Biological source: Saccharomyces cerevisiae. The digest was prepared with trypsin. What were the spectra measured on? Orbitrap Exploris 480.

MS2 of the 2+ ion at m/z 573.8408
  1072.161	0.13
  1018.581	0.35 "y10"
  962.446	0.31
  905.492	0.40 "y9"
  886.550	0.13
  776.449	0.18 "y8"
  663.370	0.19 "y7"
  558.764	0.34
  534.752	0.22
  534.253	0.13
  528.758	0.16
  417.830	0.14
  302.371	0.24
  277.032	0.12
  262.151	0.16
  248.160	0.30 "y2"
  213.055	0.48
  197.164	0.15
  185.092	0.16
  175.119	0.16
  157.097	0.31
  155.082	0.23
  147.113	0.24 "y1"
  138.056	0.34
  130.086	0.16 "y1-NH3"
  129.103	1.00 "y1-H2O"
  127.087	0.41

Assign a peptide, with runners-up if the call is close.
KLELASSGLTK
Match confidence: 99%